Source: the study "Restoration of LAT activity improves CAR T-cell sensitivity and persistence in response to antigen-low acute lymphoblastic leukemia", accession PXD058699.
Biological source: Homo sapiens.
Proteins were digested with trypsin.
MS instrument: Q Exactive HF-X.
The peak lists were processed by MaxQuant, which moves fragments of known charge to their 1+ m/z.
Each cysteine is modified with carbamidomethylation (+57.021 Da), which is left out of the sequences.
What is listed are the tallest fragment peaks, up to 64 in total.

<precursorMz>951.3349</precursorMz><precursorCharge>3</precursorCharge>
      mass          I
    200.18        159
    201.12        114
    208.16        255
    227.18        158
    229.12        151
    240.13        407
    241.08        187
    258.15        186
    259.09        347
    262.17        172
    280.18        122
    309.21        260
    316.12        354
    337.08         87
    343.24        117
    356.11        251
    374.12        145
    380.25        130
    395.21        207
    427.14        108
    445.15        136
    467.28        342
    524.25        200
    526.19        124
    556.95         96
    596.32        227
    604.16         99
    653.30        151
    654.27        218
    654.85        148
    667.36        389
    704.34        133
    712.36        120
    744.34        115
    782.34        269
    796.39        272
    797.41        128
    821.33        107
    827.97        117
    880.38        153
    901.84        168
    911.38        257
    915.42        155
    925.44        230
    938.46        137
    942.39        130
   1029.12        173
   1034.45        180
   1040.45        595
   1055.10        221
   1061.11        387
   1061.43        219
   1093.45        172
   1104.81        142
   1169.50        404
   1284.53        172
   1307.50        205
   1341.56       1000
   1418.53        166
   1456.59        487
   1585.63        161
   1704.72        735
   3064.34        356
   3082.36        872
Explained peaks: b3-H2O = 240.13 | b3 = 258.15 | y2-H2O = 262.17 | y2 = 280.18 | y3 = 395.21 | y4 = 524.25 | y5 = 653.30 | b7 = 744.34 | y6 = 782.34 | y7 = 911.38
Leading candidate: VSALEEDM[+15.9949]DDVES[+79.9663]S[+79.9663]EEEEEEDEK[+4.0251]
Confidence: 90%
Lower-ranked matches: -
Mods: oxidation on M8, phosphorylation on S13, phosphorylation on S14 and a SILAC label on K23 | Molecular formula: C105H160[2H]4N24O62P2S | Calculated monoisotopic mass: 2850.9865 Da | Precursor error: -1.3 ppm | From protein: Pre-mRNA-splicing factor 38A (PRPF38A, Q8NAV1) | Species: Homo sapiens | Measured neutral mass: 2850.983 Da | Residues whose order the peaks leave open: V1-A3, L4-D7, M8-E16, E22-K23